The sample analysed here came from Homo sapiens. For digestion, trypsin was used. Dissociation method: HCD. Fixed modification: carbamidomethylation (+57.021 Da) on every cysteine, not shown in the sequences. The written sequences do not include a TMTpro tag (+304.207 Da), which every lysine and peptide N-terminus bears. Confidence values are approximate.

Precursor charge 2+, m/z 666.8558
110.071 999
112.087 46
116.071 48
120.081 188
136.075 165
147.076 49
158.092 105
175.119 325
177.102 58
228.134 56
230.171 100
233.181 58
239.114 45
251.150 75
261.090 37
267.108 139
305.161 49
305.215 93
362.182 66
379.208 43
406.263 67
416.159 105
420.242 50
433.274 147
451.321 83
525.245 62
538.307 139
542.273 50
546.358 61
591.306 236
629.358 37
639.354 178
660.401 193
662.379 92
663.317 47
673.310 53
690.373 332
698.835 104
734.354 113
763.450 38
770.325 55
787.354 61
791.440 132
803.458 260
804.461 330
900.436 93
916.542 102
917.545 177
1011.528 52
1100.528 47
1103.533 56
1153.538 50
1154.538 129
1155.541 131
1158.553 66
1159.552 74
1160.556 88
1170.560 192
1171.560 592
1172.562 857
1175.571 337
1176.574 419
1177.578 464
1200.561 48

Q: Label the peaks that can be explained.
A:
ion	m/z
y(1) +R	175.12
y(3) +GF	379.21
y(4) +Y	542.27
y(5) +M	673.31
y(6) +N	787.35
y(7) +L	900.44
b(1) +Q	433.27
b(2) +L	546.36
b(3) +N	660.40
b(4) +M	791.44
b(6) +YG	1011.53
y(1)-NH3	158.09
y(2)-NH3	305.16
y(3)-NH3	362.18
y(4)-NH3	525.25
y(6)-NH3	770.33
a(4)	763.45
immonium R-NH3	112.09
immonium F	120.08
immonium Y	136.08
tag ion	305.22

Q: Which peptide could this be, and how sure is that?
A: QLNMYGFR
Match confidence: very strong, 99%

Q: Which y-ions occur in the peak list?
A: y1, y3, y4, y5, y6 and y7.

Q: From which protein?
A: Heat shock factor protein 1 (HSF1, Q00613), residues 72 to 79; it is shared, with other genes numbering 2.

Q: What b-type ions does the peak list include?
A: b1, b2, b3, b4 and b6.